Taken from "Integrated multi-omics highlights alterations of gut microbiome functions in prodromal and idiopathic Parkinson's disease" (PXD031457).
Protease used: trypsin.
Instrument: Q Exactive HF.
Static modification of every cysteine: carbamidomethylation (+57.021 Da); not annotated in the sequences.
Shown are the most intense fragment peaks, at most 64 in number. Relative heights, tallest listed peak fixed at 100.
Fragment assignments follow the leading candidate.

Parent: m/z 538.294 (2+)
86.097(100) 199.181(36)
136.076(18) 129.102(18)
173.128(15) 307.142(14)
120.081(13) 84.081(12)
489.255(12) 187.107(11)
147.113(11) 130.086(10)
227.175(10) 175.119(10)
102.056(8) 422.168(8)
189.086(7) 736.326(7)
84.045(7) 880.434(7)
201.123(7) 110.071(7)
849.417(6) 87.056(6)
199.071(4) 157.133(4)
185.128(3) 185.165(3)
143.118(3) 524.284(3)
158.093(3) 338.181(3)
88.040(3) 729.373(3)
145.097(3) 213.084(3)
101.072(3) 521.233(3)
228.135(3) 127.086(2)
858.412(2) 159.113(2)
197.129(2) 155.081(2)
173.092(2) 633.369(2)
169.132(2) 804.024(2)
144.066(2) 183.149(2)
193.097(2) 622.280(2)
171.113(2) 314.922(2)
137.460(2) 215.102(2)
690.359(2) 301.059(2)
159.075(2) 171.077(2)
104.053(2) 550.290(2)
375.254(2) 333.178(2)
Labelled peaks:
* 84.081 = Imm-K-NH3
* 86.097 = Imm-L/I
* 87.056 = Imm-N
* 88.040 = Imm-D
* 129.102 = y1-H2O
* 130.086 = y1-NH3
* 147.113 = y1
* 173.128 = internal TV-CO
* 187.107 = internal VD-CO
* 199.181 = a2
* 201.123 = internal TV
* 215.102 = internal VD
* 227.175 = b2
* 228.135 = internal IN
* 307.142 = y2
* 422.168 = y3
* 521.233 = y4
* 622.280 = y5
* 736.326 = y6
* 849.417 = y7
Match: LIINTVDCK
Assignment confidence: 0.50
Alternatives: LLINTVDCK (0.50)
These differ only by I and L, which have the same mass.
Precursor neutral mass: 1074.573 Da